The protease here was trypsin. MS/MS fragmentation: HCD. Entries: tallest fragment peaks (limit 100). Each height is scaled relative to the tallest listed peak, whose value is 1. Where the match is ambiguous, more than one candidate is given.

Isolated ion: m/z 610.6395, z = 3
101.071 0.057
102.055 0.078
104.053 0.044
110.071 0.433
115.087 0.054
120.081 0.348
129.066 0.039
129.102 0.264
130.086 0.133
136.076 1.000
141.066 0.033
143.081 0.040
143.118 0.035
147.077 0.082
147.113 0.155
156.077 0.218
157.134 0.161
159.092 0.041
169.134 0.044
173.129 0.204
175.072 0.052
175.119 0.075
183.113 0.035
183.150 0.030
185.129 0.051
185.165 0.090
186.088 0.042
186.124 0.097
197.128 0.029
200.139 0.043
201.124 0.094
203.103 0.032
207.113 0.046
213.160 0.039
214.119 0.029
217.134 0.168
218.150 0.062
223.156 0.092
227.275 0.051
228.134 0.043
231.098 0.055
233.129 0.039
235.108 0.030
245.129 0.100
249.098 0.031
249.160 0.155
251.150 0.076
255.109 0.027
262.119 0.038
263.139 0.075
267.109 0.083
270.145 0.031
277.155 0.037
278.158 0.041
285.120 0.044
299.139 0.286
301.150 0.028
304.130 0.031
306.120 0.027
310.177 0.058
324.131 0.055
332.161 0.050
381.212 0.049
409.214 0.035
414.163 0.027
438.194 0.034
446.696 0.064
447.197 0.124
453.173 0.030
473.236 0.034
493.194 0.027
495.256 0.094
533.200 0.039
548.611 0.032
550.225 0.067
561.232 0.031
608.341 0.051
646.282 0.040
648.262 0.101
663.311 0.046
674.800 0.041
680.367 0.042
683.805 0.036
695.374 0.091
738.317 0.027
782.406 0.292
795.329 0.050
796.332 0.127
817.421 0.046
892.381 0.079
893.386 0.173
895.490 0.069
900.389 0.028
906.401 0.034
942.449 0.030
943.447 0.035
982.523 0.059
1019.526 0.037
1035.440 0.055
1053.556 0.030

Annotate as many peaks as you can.
ion	m/z
imm. Y	136.076
imm. F	120.081
y7+	782.406
y1-H2O+	129.102
y1+	147.113
y1-NH3+	130.086
y4+	495.256
y6+	695.374
a2+	147.077
y8+	895.490
b5+	550.225
y9+	982.523
y2+	310.177
b2+	175.072
y5+	608.341
y3+	381.212
b6+	663.311
b6-NH3+	646.282
b5-NH3+	533.200
b3-H2O+	304.130
y10+	1053.556

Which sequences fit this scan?
1. SSFNNINASISSINAYK - very high, 99%

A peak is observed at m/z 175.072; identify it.
It is b2+ at m/z 175.072: the first 2 residues (SS), charge 1+.

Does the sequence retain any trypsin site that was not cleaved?
Missed cleavages: none.

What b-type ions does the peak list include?
b2, b5 and b6.